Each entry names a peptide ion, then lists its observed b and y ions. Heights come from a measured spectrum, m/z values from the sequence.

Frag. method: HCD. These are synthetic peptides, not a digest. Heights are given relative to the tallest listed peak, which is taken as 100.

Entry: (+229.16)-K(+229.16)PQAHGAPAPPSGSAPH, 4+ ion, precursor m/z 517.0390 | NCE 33
mz 156.077; intensity 15; label y1
mz 253.130; intensity 27; label y2
mz 324.167; intensity 3; label y3
mz 326.656; intensity 15; label y7^2
mz 340.883; intensity 9; label b5^3
mz 359.891; intensity 29; label b6^3
mz 375.182; intensity 87; label y8^2
mz 383.570; intensity 62; label b7^3
mz 406.773; intensity 2; label b3^2
mz 411.199; intensity 2; label y4
mz 415.920; intensity 9; label b8^3
mz 439.599; intensity 26; label b9^3
mz 442.292; intensity 6; label b4^2
mz 459.227; intensity 2; label y10^2
mz 468.220; intensity 6; label y5
mz 510.821; intensity 15; label b5^2
mz 539.332; intensity 31; label b6^2
mz 555.252; intensity 11; label y6
mz 574.851; intensity 99; label b7^2
mz 587.428; intensity 5; label b1
mz 623.377; intensity 15; label b8^2
mz 652.305; intensity 42; label y7
mz 658.896; intensity 100; label b9^2
mz 749.358; intensity 18; label y8
mz 820.395; intensity 2; label y9
mz 883.577; intensity 2; label b4
mz 917.448; intensity 2; label y10

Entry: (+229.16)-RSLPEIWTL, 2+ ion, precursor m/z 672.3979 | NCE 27
mz 132.102; intensity 2; label y1
mz 233.150; intensity 30; label y2
mz 386.271; intensity 1; label b1
mz 406.745; intensity 15; label b5^2
mz 419.229; intensity 9; label y3
mz 463.287; intensity 23; label b6^2
mz 473.303; intensity 1; label b2
mz 556.327; intensity 70; label b7^2
mz 586.387; intensity 10; label b3
mz 606.851; intensity 100; label b8^2
mz 758.408; intensity 4; label y6
mz 812.483; intensity 8; label b5
mz 925.567; intensity 21; label b6
mz 1111.646; intensity 14; label b7

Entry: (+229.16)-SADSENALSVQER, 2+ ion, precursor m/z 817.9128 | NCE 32
mz 175.119; intensity 44; label y1
mz 317.202; intensity 22; label b1
mz 388.239; intensity 11; label b2
mz 503.266; intensity 100; label b3
mz 618.321; intensity 11; label y5
mz 719.341; intensity 22; label b5
mz 833.384; intensity 22; label b6
mz 904.421; intensity 33; label b7
mz 916.485; intensity 22; label y8
mz 1017.505; intensity 33; label b8
mz 1104.537; intensity 22; label b9
mz 1132.559; intensity 89; label y10
mz 1247.586; intensity 22; label y11
mz 1318.623; intensity 22; label y12
mz 1460.707; intensity 22; label b12

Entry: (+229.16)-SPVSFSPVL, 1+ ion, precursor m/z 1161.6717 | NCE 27
mz 317.202; intensity 21; label b1
mz 328.223; intensity 7; label y3
mz 415.255; intensity 4; label y4
mz 513.323; intensity 27; label b3
mz 600.355; intensity 24; label b4
mz 747.424; intensity 49; label b5
mz 834.456; intensity 100; label b6
mz 845.477; intensity 27; label y8
mz 931.509; intensity 2; label b7
mz 1030.577; intensity 27; label b8

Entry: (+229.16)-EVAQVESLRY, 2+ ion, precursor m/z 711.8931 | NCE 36
mz 338.182; intensity 6; label y2
mz 359.213; intensity 60; label b1
mz 451.266; intensity 4; label y3
mz 458.281; intensity 45; label b2
mz 529.318; intensity 45; label b3
mz 538.298; intensity 45; label y4
mz 621.356; intensity 32; label b9^2
mz 657.377; intensity 100; label b4
mz 667.341; intensity 8; label y5
mz 756.445; intensity 50; label b5
mz 766.409; intensity 13; label y6
mz 885.488; intensity 63; label b6
mz 894.468; intensity 15; label y7
mz 965.505; intensity 47; label y8
mz 972.520; intensity 44; label b7
mz 1064.573; intensity 59; label y9
mz 1085.604; intensity 12; label b8

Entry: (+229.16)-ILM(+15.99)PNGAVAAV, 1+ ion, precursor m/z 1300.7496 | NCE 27
mz 343.254; intensity 22; label b1
mz 456.338; intensity 27; label b2
mz 603.374; intensity 100; label b3
mz 698.383; intensity 51; label y8
mz 700.427; intensity 4; label b4
mz 814.469; intensity 17; label b5
mz 845.419; intensity 11; label y9
mz 871.491; intensity 14; label b6
mz 942.528; intensity 48; label b7
mz 958.503; intensity 10; label y10
mz 1041.596; intensity 73; label b8
mz 1112.634; intensity 59; label b9
mz 1183.671; intensity 58; label b10